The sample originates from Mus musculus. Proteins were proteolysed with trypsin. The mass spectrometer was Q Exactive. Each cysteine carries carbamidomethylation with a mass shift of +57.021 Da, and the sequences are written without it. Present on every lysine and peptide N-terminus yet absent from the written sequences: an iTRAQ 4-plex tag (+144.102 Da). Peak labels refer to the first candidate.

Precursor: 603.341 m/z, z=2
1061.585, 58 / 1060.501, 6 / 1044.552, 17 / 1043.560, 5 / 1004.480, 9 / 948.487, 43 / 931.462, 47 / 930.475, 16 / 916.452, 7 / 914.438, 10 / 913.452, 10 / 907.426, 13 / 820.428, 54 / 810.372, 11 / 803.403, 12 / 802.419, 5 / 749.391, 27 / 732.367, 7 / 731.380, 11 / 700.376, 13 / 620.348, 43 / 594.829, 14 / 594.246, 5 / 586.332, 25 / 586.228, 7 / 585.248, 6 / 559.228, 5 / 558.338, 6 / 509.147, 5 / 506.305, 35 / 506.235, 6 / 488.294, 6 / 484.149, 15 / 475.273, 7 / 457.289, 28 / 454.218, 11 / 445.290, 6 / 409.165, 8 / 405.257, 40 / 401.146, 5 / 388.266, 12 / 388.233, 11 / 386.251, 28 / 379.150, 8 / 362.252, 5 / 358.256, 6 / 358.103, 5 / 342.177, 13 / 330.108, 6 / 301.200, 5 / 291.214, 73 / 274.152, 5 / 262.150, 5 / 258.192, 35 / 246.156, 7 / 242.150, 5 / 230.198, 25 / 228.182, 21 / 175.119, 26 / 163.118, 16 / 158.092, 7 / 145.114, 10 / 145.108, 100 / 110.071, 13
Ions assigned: tag ion at 145.108, a1 at 230.198, b1 at 258.192, y1 at 291.214, a2 at 358.256, b2 at 386.251, y2-NH3 at 388.233, y2 at 405.257, b3 at 457.289, y3-H2O at 488.294, y3 at 506.305, a4 at 558.338, b4 at 586.332, parent-NH3++ at 594.829, y4 at 620.348, b5 at 700.376, y5-H2O at 731.380, y5-NH3 at 732.367, y5 at 749.391, y6-H2O at 802.419, y6-NH3 at 803.403, y6 at 820.428, y7-H2O at 930.475, y7-NH3 at 931.462, y7 at 948.487
Ranked matches:
  IQAENTNK [very strong, 99%]
PTMs: only the fixed ones
Intensity explained: 64%
Taxon: Mus musculus
Residues the ladder does not order: none